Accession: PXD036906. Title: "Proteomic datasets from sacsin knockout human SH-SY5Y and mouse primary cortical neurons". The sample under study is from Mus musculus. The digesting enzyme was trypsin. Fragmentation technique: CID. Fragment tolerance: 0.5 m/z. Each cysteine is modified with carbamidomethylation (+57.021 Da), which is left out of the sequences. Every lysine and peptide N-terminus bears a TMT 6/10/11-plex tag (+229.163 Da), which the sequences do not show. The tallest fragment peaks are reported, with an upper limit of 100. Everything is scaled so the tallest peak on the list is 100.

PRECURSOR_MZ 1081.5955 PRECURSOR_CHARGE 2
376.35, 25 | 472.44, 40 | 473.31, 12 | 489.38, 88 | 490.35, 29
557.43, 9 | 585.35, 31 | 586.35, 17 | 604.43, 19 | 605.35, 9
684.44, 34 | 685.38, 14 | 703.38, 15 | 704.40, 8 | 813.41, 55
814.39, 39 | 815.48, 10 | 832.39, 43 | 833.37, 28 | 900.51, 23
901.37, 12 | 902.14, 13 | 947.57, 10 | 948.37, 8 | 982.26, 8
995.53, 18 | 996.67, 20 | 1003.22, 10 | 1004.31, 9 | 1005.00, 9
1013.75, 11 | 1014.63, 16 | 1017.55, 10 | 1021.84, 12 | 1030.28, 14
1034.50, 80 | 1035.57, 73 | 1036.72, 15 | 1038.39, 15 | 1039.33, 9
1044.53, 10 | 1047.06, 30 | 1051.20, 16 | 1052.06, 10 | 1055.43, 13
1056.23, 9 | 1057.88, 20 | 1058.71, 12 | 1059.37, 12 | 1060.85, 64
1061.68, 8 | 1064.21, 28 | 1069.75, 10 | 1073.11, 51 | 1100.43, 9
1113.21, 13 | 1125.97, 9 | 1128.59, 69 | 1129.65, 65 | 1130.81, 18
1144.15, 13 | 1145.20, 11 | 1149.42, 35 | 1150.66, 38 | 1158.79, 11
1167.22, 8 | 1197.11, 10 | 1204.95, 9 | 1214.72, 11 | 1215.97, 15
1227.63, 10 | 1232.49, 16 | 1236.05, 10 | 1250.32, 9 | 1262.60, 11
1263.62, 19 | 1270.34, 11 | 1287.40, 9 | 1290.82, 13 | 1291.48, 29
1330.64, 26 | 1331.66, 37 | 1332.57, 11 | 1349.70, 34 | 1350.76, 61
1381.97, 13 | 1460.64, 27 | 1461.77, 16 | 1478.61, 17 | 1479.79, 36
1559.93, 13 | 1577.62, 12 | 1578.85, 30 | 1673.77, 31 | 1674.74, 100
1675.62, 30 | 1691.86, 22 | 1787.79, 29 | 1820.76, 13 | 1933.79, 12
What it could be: {"LELVESLDSDEVDLK": "99%"}
PTMs: only the fixed ones | Mass error: -0.3 ppm | Share of listed intensity explained: 34% | Cleavages seen: 12 of 14 | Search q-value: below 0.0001 | From protein: Neuron navigator 1 (Nav1, Q8CH77) | Protein's organism: Mus musculus | Stretches of unproven order: L1-L3
Peaks accounted for: {"376.35": "y1", "489.38": "y2", "490.35": "y2 13C", "557.43": "a3", "585.35": "b3", "604.43": "y3", "605.35": "y3 13C", "684.44": "b4", "703.38": "y4", "704.40": "y4 13C", "813.41": "b5", "832.39": "y5", "833.37": "y5 13C", "900.51": "b6", "901.37": "b6 13C", "947.57": "y6", "995.53": "b7-H2O", "1034.50": "y7", "1128.59": "b8", "1149.42": "y8", "1262.60": "y9", "1330.64": "b10", "1349.70": "y10", "1478.61": "y11", "1577.62": "y12", "1673.77": "b13"}